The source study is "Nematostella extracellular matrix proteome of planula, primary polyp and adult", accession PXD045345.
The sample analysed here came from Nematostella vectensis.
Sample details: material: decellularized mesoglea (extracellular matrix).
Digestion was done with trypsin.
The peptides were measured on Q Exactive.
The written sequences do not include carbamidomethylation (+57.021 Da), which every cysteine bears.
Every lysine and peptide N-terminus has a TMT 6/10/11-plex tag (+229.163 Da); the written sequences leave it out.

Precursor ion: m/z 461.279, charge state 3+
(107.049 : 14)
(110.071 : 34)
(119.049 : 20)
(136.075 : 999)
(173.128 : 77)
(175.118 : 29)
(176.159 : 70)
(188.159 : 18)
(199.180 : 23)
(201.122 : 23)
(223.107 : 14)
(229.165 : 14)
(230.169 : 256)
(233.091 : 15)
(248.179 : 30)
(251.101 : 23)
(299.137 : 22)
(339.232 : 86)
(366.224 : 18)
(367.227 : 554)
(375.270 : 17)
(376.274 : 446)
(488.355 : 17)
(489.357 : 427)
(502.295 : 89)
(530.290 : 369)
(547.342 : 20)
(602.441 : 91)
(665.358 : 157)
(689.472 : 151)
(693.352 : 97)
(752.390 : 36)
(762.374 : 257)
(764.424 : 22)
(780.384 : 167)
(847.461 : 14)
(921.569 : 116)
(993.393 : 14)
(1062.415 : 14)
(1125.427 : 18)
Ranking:
* HYYSLLK: 99%
Mods: only the fixed ones; Organism: Nematostella vectensis; Precursor neutral mass: 1380.815 Da
Fragment assignments:
ion	m/z
imm H	110.071
imm Y	136.075
int SL-CO	173.128
int SL	201.122
int YS-CO	223.107
tag ion	230.169
int YS-H2O	233.091
int YS	251.101
a1	339.232
b1	367.227
y1	376.274
y2	489.357
a2	502.295
b2	530.290
y3	602.441
a3	665.358
y4	689.472
b3	693.352
a4	752.390
b4-H2O	762.374
b4	780.384